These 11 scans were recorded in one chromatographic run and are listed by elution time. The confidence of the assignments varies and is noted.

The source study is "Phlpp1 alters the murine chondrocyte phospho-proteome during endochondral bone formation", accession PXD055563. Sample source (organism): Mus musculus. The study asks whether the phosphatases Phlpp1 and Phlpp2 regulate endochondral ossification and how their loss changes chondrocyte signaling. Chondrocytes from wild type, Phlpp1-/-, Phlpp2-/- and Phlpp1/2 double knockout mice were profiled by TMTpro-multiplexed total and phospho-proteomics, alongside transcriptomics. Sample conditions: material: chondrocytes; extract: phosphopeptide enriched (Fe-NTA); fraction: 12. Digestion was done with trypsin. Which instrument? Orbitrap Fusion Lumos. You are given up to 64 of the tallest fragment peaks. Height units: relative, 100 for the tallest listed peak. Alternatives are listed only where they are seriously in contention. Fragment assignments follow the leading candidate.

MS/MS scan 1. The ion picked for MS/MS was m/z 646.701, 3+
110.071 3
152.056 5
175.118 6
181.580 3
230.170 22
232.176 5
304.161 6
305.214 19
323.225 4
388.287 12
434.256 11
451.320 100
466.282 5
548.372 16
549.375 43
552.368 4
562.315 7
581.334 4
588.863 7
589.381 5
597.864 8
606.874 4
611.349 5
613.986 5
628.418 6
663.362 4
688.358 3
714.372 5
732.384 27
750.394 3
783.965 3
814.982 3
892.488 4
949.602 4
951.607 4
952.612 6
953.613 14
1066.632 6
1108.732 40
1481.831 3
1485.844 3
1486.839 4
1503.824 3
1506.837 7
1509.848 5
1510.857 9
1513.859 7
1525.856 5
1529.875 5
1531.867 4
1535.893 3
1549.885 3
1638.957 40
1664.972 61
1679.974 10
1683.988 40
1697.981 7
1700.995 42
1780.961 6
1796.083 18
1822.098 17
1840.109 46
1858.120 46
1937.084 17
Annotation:
  305.214 tag ion
  434.256 b1
  451.320 y1
  562.315 b2
  589.381 y5-H3PO4++
  663.362 b3
  732.384 b4-H3PO4
  1108.732 y4
Top candidate: (tmtpro)-EQTS(ph)PQK(tmtpro)K(tmtpro) (near certain, 99%)

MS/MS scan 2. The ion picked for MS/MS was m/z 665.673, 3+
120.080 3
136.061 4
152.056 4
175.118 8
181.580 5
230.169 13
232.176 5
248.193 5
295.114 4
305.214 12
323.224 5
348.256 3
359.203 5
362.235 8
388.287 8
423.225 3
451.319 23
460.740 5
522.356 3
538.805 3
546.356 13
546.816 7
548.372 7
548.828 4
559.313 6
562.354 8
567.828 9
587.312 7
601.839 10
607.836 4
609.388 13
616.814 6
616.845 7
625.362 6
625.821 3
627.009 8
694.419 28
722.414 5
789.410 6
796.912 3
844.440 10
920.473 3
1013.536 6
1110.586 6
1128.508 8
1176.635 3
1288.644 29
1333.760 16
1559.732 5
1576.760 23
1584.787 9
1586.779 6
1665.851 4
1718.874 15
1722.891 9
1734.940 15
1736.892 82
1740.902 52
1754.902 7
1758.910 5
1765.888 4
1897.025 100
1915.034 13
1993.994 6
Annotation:
  305.214 tag ion
  451.319 y1
  460.740 b5++
  522.356 y2
  587.312 b8-H3PO4++
  609.388 y3
  920.473 b5
  1288.644 b9-H3PO4
Top candidate: (tmtpro)-SQERDALS(ph)DSAK(tmtpro) (very likely, 90%)

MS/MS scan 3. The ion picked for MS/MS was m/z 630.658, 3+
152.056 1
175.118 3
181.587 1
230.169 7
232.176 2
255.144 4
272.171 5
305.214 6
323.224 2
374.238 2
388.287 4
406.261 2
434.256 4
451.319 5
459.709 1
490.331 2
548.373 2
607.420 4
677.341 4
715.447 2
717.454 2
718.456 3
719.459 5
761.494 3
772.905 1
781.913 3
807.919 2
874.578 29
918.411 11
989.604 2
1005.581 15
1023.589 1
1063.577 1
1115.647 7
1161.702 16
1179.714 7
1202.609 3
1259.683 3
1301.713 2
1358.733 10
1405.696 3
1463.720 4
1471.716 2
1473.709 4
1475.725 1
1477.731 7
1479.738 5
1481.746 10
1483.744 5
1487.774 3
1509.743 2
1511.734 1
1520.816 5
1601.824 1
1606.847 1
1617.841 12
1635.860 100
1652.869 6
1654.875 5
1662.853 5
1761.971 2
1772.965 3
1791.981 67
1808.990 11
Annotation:
  175.118 y1
  255.144 y2-NH3
  272.171 y2
  305.214 tag ion
  406.261 a1
  434.256 b1
  677.341 b4
  761.494 y4
  874.578 y5
  918.411 b7-H3PO4
  989.604 y6
  1115.647 y8-H3PO4
  1301.713 y10-H3PO4
  1358.733 y11-H3PO4
  1520.816 b10-H3PO4
Top candidate: (tmtpro)-EGGEGS(ph)DLGK(tmtpro)PR (near certain, 99%)

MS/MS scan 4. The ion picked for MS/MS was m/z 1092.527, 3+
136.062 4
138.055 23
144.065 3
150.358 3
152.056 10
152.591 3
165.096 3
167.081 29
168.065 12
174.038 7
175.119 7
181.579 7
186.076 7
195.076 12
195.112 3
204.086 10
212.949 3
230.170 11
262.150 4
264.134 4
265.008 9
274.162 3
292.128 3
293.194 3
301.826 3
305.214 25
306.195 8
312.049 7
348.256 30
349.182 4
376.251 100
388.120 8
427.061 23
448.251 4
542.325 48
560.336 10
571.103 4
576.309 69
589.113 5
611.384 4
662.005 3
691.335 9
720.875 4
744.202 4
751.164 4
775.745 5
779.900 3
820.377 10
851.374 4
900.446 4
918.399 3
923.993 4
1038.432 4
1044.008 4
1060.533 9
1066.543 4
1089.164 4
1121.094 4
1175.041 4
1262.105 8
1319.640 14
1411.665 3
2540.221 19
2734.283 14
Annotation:
  175.119 y1
  195.112 internal PP
  262.150 y2
  305.214 tag ion
  348.256 a1
  349.182 y3
  376.251 b1
  448.251 y4
  542.325 b3-H2O
  560.336 b3
  576.309 y6
  691.335 y7
  820.377 y8
Top candidate: (tmtpro)-APSPPPTASNSSNSQS(ph)EK(tmtpro)EDGAVSSR (long shot, 20%); or (tmtpro)-APSPPPTASNSSNS(ph)QSEK(tmtpro)EDGAVSSR (long shot, 15%); or (tmtpro)-APSPPPTAS(ph)NSSNSQSEK(tmtpro)EDGAVSSR (long shot, 10%); or (tmtpro)-APSPPPTASNSS(ph)NSQSEK(tmtpro)EDGAVSSR (long shot, 10%)

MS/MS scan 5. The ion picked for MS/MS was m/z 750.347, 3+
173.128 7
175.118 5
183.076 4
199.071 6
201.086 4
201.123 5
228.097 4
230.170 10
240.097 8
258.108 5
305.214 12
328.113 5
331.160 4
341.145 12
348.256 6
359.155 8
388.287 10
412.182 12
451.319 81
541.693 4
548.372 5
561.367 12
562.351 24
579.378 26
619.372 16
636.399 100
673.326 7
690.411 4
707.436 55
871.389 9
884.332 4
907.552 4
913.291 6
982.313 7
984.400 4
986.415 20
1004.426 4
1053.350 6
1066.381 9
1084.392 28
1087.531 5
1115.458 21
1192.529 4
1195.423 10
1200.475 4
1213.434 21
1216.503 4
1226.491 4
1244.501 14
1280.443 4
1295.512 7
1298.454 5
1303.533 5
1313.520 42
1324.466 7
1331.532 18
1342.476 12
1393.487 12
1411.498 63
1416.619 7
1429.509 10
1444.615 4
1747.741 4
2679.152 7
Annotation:
  173.128 internal SL-CO
  183.076 b2-H2O
  201.086 b2
  201.123 internal SL
  240.097 b3-H2O
  258.108 b3
  305.214 tag ion
  331.160 a4
  341.145 b4-H2O
  359.155 b4
  412.182 b5-H2O
  451.319 y1
  561.367 y2-H2O
  562.351 y2-NH3
  579.378 y2
  619.372 y3-NH3
  636.399 y3
  673.326 b7
  690.411 y4-NH3
  707.436 y4
  871.389 b9-H3PO4
  907.552 y6
  986.415 b10-H3PO4
  1066.381 b10-H2O
  1084.392 b10
  1115.458 b11-H3PO4
  1195.423 b11-H2O
  1213.434 b11
  1244.501 b12-H3PO4
  1324.466 b12-H2O
  1331.532 b13-H3PO4
  1342.476 b12
  1411.498 b13-H2O
  1429.509 b13
  1444.615 b14-H3PO4
Top candidate: (ac)-ASGTASRS(ph)EDEESLAGQK(tmtpro) (very likely, 95%)

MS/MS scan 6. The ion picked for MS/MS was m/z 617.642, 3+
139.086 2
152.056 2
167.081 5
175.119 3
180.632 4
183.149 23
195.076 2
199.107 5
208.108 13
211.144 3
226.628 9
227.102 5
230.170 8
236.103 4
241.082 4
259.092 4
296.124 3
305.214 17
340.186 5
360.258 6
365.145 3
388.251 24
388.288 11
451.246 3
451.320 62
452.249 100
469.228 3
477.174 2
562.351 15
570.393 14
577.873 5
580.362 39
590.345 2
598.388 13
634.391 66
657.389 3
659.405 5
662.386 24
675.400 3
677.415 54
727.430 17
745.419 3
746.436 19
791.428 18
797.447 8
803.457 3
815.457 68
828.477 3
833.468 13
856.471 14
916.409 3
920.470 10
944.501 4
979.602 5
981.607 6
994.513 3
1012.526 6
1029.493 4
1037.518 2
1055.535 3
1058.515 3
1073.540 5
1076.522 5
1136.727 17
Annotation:
  183.149 internal PI-CO
  199.107 internal PE-CO
  211.144 internal PI
  227.102 internal PE
  241.082 internal EE-H2O
  259.092 internal EE
  305.214 tag ion
  340.186 internal PIE
  451.320 y1
  452.249 b1
  469.228 internal PIEE
  562.351 y2-H2O
  580.362 y2
  598.388 b3-CH4SO
  634.391 a3
  659.405 y3-H2O
  662.386 b3
  677.415 y3
  727.430 b4-CH4SO
  746.436 y4-H3PO4
  791.428 b4
  833.468 y5-H3PO4
  856.471 b5-CH4SO
  920.470 b5
  1076.522 b7-H3PO4
Top candidate: (tmtpro)-M(ox)PIEESS(ph)PEK(tmtpro) (very likely, 90%); or (tmtpro)-M(ox)PIEES(ph)SPEK(tmtpro) (long shot, 5%)

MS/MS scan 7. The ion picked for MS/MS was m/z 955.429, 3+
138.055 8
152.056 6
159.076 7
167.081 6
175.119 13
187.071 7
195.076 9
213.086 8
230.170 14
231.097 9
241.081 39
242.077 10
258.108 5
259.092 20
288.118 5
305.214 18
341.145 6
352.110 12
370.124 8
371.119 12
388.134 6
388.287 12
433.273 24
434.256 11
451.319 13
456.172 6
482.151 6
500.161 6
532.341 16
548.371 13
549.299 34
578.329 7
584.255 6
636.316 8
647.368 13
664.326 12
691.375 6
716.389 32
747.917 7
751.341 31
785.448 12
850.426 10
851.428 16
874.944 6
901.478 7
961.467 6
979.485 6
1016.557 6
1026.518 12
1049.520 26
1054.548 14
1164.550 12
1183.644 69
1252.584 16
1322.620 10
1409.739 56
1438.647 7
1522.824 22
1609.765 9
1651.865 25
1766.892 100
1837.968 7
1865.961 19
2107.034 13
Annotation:
  175.119 y1
  258.108 internal ADA
  288.118 internal TAD
  305.214 tag ion
  433.273 b1
  532.341 b2
  549.299 y5
  647.368 b3
  664.326 y6
  716.389 b4-H3PO4
  850.426 y8
  961.467 y9-NH3
  1049.520 y10
  1164.550 y11
  1322.620 y13
Top candidate: (tmtpro)-QVDS(ph)PSATADADASDAQSVDSSLSR (very likely, 85%)

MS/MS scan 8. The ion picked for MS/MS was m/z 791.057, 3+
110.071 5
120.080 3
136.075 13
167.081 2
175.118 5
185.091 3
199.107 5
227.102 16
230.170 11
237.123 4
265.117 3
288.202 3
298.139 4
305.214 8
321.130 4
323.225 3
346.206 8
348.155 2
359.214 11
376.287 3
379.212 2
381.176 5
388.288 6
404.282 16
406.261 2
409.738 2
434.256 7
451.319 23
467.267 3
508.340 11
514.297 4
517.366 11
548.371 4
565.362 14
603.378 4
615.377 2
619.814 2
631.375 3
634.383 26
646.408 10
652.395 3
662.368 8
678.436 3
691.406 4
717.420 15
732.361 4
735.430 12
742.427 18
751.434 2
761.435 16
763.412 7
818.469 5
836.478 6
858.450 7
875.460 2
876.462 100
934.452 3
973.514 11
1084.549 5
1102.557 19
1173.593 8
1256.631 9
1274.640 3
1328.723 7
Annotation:
  136.075 Imm-Y
  199.107 internal PE-CO
  227.102 internal PE
  237.123 internal TY-CO
  265.117 internal TY
  298.139 internal PEA
  305.214 tag ion
  376.287 a1
  404.282 b1
  451.319 y1
  508.340 y2
  517.366 b2
  565.362 y3
  634.383 y4-H3PO4
  646.408 b3
  732.361 y4
  735.430 y5-H3PO4
  761.435 b4
  836.478 y6-H3PO4
  858.450 b5-H2O
  876.462 b5
  934.452 y6
  973.514 b6
  1084.549 b7-H2O
  1102.557 b7
  1173.593 b8
  1256.631 b9-H2O
  1274.640 b9
Top candidate: (tmtpro)-VLEDDPEATYTTS(ph)GGK(tmtpro) (very likely, 95%)

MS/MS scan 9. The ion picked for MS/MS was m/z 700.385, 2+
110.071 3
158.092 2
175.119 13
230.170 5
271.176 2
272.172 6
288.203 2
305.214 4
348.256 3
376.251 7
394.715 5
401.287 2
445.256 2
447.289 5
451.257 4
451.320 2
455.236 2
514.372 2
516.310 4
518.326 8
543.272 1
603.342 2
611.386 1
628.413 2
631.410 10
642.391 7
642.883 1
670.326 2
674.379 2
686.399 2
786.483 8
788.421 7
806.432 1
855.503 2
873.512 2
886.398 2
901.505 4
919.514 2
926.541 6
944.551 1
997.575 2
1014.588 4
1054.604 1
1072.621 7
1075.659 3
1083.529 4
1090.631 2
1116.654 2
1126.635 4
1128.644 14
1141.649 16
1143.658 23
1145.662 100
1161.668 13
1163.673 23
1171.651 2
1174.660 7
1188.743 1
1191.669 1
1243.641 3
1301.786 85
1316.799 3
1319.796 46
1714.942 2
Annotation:
  158.092 y1-NH3
  175.119 y1
  271.176 y2-NH3
  288.203 y2
  305.214 tag ion
  348.256 a1
  376.251 b1
  401.287 y3
  447.289 b2
  514.372 y4
  516.310 b3-H3PO4
  603.342 b4-H3PO4
  611.386 y5-NH3
  628.413 y5
  674.379 b5-H3PO4
  786.483 y7
  788.421 b6-H3PO4
  855.503 y8-H3PO4
  886.398 b6
  901.505 b7-H3PO4
  926.541 y9-H3PO4
  1014.588 b8-H3PO4
Top candidate: (tmtpro)-AAS(ph)SANLLLR (near certain, 99%)

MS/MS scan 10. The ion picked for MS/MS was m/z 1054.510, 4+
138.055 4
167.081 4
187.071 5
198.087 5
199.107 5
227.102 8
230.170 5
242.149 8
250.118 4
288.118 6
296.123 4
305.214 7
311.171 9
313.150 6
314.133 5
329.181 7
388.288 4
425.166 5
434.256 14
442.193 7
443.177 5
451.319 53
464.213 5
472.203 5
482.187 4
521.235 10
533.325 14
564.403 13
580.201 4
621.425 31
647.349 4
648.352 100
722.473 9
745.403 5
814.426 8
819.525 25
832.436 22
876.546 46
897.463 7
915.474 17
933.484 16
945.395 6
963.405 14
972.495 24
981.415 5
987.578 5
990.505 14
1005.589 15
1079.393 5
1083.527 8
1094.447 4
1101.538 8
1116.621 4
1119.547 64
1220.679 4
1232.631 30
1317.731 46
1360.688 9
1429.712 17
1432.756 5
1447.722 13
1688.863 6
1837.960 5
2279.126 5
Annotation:
  187.071 internal GE
  199.107 internal PT
  227.102 internal PE
  242.149 internal LQ
  288.118 internal TGE
  305.214 tag ion
  311.171 internal LQS-H2O
  313.150 internal PSQ
  329.181 internal LQS
  434.256 b1
  442.193 internal PSQE
  451.319 y1
  472.203 internal PSTGE
  533.325 b2
  564.403 y2
  621.425 y3
  648.352 b3
  722.473 y4
  745.403 b4
  814.426 b5-H2O
  819.525 y5
  832.436 b5
  876.546 y6
  915.474 b6-H2O
  933.484 b6
  972.495 b7-H2O
  987.578 y7-H2O
  990.505 b7
  1005.589 y7
  1101.538 b8-H2O
  1116.621 y8-NH3
  1119.547 b8
  1220.679 y9
  1232.631 b9
  1317.731 y10
  1360.688 b10
  1429.712 b11-H2O
  1432.756 y11
  1447.722 b11
  1688.863 b13
Top candidate: (tmtpro)-EVDPSTGELQSLQMPES(ph)EGPSSLDPSQEGPTGLK(tmtpro) (long shot, 35%); or (tmtpro)-EVDPSTGELQSLQMPESEGPS(ph)SLDPSQEGPTGLK(tmtpro) (long shot, 35%); or (tmtpro)-EVDPSTGELQSLQMPESEGPSS(ph)LDPSQEGPTGLK(tmtpro) (long shot, 25%)

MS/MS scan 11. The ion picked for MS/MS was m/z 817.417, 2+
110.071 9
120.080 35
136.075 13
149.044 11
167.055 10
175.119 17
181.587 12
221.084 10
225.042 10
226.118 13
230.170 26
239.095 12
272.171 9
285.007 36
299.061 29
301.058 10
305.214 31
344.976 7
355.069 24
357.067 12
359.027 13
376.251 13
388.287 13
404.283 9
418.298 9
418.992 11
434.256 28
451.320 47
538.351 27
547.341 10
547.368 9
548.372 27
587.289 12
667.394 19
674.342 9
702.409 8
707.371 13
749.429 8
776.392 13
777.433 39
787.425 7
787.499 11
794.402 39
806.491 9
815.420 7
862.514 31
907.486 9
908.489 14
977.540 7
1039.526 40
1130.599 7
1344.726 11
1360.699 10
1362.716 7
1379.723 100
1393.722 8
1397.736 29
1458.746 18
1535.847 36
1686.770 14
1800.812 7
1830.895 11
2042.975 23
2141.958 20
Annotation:
  120.080 Imm-F
  175.119 y1
  305.214 tag ion
  376.251 b1
  674.342 b4-H3PO4
  749.429 y6
  787.425 b5-H3PO4
  862.514 y7
  977.540 y8
Top candidate: (tmtpro)-ANS(ph)DIISLNFR (very likely, 90%)